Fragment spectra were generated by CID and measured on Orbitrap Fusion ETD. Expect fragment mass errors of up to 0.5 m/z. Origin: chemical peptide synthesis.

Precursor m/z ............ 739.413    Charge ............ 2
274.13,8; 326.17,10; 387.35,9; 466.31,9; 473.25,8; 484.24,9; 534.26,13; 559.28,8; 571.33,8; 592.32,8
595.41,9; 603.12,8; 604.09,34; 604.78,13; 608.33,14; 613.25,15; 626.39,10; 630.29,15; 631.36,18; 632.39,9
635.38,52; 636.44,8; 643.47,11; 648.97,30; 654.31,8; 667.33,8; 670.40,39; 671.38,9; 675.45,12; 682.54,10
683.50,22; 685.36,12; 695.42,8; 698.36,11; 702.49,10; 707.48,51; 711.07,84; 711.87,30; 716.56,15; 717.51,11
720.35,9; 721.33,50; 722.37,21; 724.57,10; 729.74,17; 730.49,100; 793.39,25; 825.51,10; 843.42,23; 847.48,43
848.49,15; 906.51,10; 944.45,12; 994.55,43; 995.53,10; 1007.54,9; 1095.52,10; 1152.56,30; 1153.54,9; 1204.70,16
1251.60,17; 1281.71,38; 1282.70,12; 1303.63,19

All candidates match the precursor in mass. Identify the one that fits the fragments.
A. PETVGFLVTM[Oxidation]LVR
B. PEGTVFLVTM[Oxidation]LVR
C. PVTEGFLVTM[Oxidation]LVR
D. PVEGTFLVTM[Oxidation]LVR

D, namely PVEGTFLVTM[Oxidation]LVR.

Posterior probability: 90%
Fragment assignments: y2 274.13, y3 387.35, y4 534.26, y5 635.38, y7 847.48, y8 994.55, y9 1095.52, y10 1152.56, y11 1281.71, b3 326.17, b5 484.24, b6 631.36, b8 843.42, b9 944.45, b11 1204.70, b12 1303.63, b6-H2O 613.25, b8-H2O 825.51, precursor-H2O^2 730.49, b6 13C 632.39, y5 13C 636.44, y7 13C 848.49, y8 13C 995.53, y10 13C 1153.54, y11 13C 1282.70